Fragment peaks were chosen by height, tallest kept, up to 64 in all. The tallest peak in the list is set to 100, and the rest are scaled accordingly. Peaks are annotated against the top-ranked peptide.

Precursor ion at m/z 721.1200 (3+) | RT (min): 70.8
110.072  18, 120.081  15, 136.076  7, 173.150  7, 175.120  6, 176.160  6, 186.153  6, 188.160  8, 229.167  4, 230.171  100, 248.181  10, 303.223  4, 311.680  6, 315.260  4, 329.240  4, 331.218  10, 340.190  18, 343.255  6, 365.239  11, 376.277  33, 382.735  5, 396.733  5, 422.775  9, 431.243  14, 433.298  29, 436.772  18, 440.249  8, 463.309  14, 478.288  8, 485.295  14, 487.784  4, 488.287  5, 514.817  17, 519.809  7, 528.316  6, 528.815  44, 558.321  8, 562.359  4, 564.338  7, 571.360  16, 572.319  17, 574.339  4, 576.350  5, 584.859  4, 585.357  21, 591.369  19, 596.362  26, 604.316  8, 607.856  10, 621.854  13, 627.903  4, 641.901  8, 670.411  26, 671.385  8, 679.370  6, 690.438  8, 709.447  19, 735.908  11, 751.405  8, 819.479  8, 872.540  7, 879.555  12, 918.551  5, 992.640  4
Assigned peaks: 230.171 = intact tag | 528.815 = b6++ | 376.277 = y1 | 433.298 = y2 | 596.362 = y3 | 670.411 = b9++ | 585.357 = b7++ | 709.447 = y4 | 436.772 = b4++ | 485.295 = b5++ | 879.555 = y6 | 641.901 = b8++ | 872.540 = b4 | 519.809 = b6-H2O++ | 136.076 = Y immonium | 576.350 = b7-H2O++ | 992.640 = y7
Candidate: (tmt)-GNK(tmt)NPSLLGILYGK(tmt) (very strong, 99%)
Modified residues: a TMT 6/10/11-plex tag on the N-terminus, a TMT 6/10/11-plex tag on K3 and a TMT 6/10/11-plex tag on K14
Chemical formula: C91[13C]12H172N21[15N]3O25
Theoretical neutral mass: 2160.3239 Da
Mass error: +6.6 ppm
Intensity explained: 48%
Bond coverage: 10 of 13
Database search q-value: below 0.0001
Source protein: 1-acyl-sn-glycerol-3-phosphate acyltransferase gamma (Agpat3, Q9D517)
Residues: 234-247
Observed mass: 2160.338 Da
Order not shown by the fragments: G1-N4

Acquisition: The sample under study is from Mus musculus. Experimental condition: material: skeletal muscle. The protein sample was treated with trypsin for digestion. The instrument in this experiment was Q Exactive HF.